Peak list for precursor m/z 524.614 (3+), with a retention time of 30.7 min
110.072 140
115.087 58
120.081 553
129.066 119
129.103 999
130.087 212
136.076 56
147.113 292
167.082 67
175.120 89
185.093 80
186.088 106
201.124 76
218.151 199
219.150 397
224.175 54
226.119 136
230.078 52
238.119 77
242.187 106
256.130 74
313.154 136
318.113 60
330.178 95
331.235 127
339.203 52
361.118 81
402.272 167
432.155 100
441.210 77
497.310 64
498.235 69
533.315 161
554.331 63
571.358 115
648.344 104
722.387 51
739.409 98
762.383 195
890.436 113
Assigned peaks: 147.11: y1 +K | 218.15: y2 +A | 331.24: y3 +L | 402.27: y4 +A | 533.32: y5 +M | 648.34: y6 +D | 762.38: y7 +N | 890.44: y9 +GA | 242.19: b2 +KL | 497.31: b5 +PSA | 554.33: b6 +G | 739.41: b8 +QG | 129.10: y1-18 | 130.09: y1-17 | 201.12: y2-17 | 224.18: b2-18 | 722.39: b8-17 | 238.12: internal PSA-18 | 256.13: internal PSA | 313.15: internal PSAG | 318.11: internal DMA | 361.12: internal NDM | 432.16: internal ANDM | 441.21: internal PSAGQ | 498.24: internal PSAGQG
Candidate sequences:
- KLPSAGQGANDMALAK [firm, 99%]
Share of listed intensity explained: 64%; Bond coverage: 12 of 15; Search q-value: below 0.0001; Order not fixed by the main ion series: K1-L2, P3-A5

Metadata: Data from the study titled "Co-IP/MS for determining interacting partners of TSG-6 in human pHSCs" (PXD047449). Species: Homo sapiens. Sample details: material: primary hepatic stellate cells; treatment: vehicle (PBS); time: 1 h; extract: anti-His tag co-immunoprecipitation. Cleavage enzyme: trypsin. Acquisition: HCD on Orbitrap Fusion.